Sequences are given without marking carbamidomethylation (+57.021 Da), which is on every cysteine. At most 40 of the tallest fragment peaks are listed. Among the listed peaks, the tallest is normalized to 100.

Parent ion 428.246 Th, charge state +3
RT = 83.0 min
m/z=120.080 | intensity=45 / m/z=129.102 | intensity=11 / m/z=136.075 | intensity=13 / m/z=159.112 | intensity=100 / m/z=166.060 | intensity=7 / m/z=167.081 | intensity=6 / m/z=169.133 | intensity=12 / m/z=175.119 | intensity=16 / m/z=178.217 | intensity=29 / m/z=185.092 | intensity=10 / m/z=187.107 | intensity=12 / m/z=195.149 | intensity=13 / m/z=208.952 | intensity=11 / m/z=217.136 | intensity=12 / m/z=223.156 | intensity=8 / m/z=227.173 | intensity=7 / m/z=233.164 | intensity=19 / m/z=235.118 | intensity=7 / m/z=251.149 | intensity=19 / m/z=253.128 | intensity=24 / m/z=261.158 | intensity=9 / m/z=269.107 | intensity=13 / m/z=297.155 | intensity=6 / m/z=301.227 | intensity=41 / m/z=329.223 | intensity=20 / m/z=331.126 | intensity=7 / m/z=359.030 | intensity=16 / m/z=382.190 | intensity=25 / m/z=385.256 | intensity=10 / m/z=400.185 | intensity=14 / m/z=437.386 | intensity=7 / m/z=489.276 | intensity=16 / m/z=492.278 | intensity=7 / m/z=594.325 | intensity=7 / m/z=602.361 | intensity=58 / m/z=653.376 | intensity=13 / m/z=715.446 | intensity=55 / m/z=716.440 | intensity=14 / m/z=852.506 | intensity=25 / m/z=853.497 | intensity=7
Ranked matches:
#1 SVIMHLLSQVR	high
PTMs: none
Elemental formula: C56H99N17O15S
Share of listed intensity explained: 42%
Cleavages seen: 7 of 10
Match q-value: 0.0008
Species: Homo sapiens
Observed mass: 1281.716 Da
Order not shown by the fragments: S1-V2, S8-V10
Labelled peaks:
159.112: a2
175.119: y1
187.107: b2
382.190: int. IMH
489.276: y4
492.278: y8(2+)
602.361: y5
715.446: y6
852.506: y7

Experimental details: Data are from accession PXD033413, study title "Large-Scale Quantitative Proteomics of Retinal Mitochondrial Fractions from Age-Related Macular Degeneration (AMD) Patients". organism=Homo sapiens. The sample: material: retinal pigment epithelium, organelle-enriched fraction; clinical group: no AMD (Minnesota Grading System stage 1). Proteolytic enzyme: trypsin. The measurements were made on Orbitrap Fusion Lumos.